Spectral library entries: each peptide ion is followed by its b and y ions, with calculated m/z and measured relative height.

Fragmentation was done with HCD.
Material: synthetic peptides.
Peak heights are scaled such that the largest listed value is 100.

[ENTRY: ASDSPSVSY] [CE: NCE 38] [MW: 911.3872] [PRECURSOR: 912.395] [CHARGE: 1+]
mass/charge | RelativeIntensity | Ion
----- | ----- | -----
159.08 | 59 | b2
182.08 | 26 | y1
269.11 | 87 | y2
274.10 | 49 | b3
361.14 | 100 | b4
368.18 | 9 | y3
455.21 | 4 | y4
458.19 | 18 | b5
545.22 | 12 | b6
552.27 | 24 | y5
639.30 | 1 | y6
644.29 | 3 | b7
END

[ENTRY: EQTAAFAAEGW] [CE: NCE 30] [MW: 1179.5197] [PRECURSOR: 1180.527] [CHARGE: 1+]
mass/charge | RelativeIntensity | Ion
----- | ----- | -----
205.10 | 27 | y1
258.11 | 73 | b2
262.12 | 44 | y2
359.16 | 33 | b3
391.16 | 9 | y3
430.19 | 47 | b4
501.23 | 100 | b5
648.30 | 49 | b6
680.30 | 22 | y6
719.34 | 56 | b7
751.34 | 4 | y7
790.37 | 27 | b8
919.42 | 9 | b9
END

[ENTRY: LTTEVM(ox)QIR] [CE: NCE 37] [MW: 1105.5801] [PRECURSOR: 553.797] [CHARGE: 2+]
mass/charge | RelativeIntensity | Ion
----- | ----- | -----
175.12 | 48 | y1
215.14 | 54 | b2
282.15 | 4 | y4++
288.20 | 24 | y2
331.69 | 13 | y5++
416.26 | 39 | y3
445.23 | 2 | b4
446.73 | 4 | y7++
563.30 | 80 | y4
662.37 | 100 | y5
791.41 | 63 | y6
892.46 | 91 | y7
993.50 | 28 | y8
END

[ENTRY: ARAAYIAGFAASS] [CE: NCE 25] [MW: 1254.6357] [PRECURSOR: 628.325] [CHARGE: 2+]
mass/charge | RelativeIntensity | Ion
----- | ----- | -----
106.05 | 5 | y1
193.08 | 47 | y2
264.12 | 12 | y3
299.18 | 2 | b3
335.16 | 6 | y4
359.21 | 2 | b7++
387.72 | 13 | b8++
461.25 | 71 | b9++
482.22 | 3 | y5
496.77 | 100 | b10++
532.29 | 27 | b11++
533.28 | 6 | b5
539.25 | 4 | y6
575.80 | 28 | b12++
646.37 | 21 | b6
717.40 | 23 | b7
774.43 | 38 | b8
921.49 | 42 | b9
992.53 | 47 | b10
1063.57 | 50 | b11
END

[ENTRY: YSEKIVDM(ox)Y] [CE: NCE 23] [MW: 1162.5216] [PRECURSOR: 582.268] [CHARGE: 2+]
mass/charge | RelativeIntensity | Ion
----- | ----- | -----
182.08 | 69 | y1
251.10 | 45 | b2
329.12 | 38 | y2
380.15 | 12 | b3
418.21 | 11 | b7++
444.14 | 61 | y3
491.73 | 84 | b8++
500.74 | 4 | y8++
508.24 | 18 | b4
543.21 | 15 | y4
621.32 | 34 | b5
656.30 | 12 | y5
720.39 | 84 | b6
784.39 | 25 | y6
835.42 | 66 | b7
913.43 | 69 | y7
982.46 | 100 | b8
1000.47 | 72 | y8
END

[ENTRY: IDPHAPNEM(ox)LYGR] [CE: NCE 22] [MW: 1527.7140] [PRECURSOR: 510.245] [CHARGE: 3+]
mass/charge | RelativeIntensity | Ion
----- | ----- | -----
229.12 | 37 | b2
232.14 | 9 | y2
328.17 | 9 | y5++
392.69 | 7 | y6++
395.20 | 28 | y3
437.71 | 7 | b8++
498.23 | 16 | y8++
508.29 | 28 | y4
511.22 | 23 | b9++
533.75 | 5 | y9++
534.27 | 9 | b5
567.77 | 5 | b10++
602.28 | 7 | y10++
650.81 | 100 | y11++
655.32 | 9 | y5
708.32 | 14 | y12++
745.36 | 2 | b7
END